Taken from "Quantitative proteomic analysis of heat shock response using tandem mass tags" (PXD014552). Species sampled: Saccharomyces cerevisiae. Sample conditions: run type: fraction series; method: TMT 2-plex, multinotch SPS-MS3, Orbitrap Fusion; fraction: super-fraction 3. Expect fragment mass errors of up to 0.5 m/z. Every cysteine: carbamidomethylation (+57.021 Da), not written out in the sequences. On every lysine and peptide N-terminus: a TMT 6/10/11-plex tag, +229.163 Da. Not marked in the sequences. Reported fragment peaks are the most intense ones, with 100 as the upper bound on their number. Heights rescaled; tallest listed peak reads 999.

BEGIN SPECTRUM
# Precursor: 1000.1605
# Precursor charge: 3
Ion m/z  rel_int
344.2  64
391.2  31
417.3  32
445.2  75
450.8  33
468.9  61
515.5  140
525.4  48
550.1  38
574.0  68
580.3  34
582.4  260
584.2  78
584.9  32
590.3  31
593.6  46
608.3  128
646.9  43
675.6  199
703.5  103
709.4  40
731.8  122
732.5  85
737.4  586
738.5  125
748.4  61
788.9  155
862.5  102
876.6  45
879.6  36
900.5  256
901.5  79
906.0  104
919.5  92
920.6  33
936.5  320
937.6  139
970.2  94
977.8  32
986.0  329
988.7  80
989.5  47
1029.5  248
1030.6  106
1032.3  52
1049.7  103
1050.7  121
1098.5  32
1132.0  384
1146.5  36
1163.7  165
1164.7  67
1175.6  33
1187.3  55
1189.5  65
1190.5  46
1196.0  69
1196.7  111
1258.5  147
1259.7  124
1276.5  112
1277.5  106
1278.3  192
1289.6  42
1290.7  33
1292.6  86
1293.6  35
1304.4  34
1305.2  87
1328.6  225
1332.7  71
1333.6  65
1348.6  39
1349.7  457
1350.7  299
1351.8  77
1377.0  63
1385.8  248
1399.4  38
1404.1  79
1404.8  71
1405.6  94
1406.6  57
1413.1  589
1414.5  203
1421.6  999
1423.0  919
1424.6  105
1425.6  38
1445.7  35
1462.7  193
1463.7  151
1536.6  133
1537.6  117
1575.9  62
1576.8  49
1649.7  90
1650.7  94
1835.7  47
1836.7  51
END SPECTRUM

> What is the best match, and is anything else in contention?
NTYEYECSFLLGENIGMKSER - 99%

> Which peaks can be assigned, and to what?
{"y3": 391.2, "y4": 748.4, "y5": 879.6, "y6": 936.5, "y6++": 468.9, "y7": 1049.7, "y7++": 525.4, "y8": 1163.7, "y8++": 582.4, "y9": 1292.6, "y9++": 646.9, "y10": 1349.7, "y10++": 675.6, "y11": 1462.7, "y11++": 731.8, "y12": 1575.9, "y12++": 788.9, "y15++": 986.0, "y17++": 1132.0, "y18++": 1196.0, "y20++": 1328.6, "b1": 344.2, "b2": 445.2, "b3": 608.3, "b4": 737.4, "b5": 900.5, "b6": 1029.5, "b6++": 515.5, "b7": 1189.5, "b8": 1276.5, "b10": 1536.6, "b11": 1649.7, "b20++": 1413.1, "y6-NH3": 919.5, "y10-NH3": 1332.7, "b3-H2O": 590.3, "b8-H2O": 1258.5, "b9-H2O": 1405.6, "a2": 417.3, "a3": 580.3, "b4 13C": 738.5, "b5 13C": 901.5, "y6-NH3 13C": 920.6, "y6 13C": 937.6, "b6 13C": 1030.6, "y8 13C": 1164.7, "b7 13C": 1190.5, "b8 13C": 1277.5, "y9 13C": 1293.6, "y10-NH3 13C": 1333.6, "y10 13C": 1350.7, "y11 13C": 1463.7, "b10 13C": 1537.6, "y12 13C": 1576.8, "b11 13C": 1650.7}

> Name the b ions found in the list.
b1, b2, b3, b4, b5, b6, b7, b8, b10, b11 and b20.